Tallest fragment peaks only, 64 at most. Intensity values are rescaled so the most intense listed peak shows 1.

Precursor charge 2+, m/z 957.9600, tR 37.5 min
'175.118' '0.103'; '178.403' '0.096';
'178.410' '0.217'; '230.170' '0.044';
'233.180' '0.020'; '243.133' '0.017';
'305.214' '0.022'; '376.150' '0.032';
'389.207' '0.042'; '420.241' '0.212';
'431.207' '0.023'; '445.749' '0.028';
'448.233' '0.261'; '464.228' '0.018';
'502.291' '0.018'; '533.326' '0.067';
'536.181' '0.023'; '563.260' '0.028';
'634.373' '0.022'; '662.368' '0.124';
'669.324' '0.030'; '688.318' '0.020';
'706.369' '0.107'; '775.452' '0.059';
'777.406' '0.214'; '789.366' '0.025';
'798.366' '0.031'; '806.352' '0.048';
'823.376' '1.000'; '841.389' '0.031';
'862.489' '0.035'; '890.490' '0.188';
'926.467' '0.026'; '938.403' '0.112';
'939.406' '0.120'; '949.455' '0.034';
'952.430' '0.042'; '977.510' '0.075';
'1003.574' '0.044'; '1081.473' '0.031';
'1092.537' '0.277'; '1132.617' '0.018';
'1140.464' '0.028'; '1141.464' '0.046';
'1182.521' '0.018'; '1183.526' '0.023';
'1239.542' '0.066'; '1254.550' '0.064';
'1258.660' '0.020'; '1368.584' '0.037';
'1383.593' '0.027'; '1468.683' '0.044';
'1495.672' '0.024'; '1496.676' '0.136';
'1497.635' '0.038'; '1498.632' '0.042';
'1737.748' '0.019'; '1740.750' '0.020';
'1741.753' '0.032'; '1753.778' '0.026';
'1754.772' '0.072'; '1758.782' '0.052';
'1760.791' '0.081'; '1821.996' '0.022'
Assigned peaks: 823.376: y6; 1092.537: b7; 448.233: y3; 420.241: b1; 662.368: b3; 939.406: y7 iso1; 938.403: y7; 175.118: y1; 977.510: b6; 533.326: b2; 775.452: b4; 806.352: y6-NH3; 862.489: b5; 376.150: internal DPY; 563.260: y4; 1140.464: y9; 1495.672: y12; 536.181: internal PYDC(+57.02); 431.207: y3-NH3; 305.214: whole tag; 634.373: a3; 243.133: internal IE
Suggested sequence: (+304.21)-DIELSDDPYDC(+57.02)IR
Match confidence: confident
Not ruled out: n/a
PTMs: a TMTpro tag on the N-terminus and carbamidomethylation on C11 | Elemental formula: C75[13C]7H128N18[15N]2O30S | Calculated monoisotopic mass: 1913.9001 Da | Precursor mass error: +2.8 ppm | Intensity explained: 55% | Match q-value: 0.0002 | From protein: Exosome complex component RRP42 (EXOSC7, Q15024) | Position in protein: 179-191 | Organism: Homo sapiens | Measured neutral mass: 1913.905 Da | Residues whose order the peaks leave open: P8-Y9, C11-I12

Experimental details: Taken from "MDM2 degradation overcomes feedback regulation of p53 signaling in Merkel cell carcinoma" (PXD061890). Organism: Homo sapiens. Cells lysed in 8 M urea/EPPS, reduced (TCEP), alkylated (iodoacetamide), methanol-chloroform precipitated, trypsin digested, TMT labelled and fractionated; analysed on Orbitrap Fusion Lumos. Digestion of the proteins employed trypsin. MS2 spectra: HCD, acquired on Orbitrap Fusion Lumos.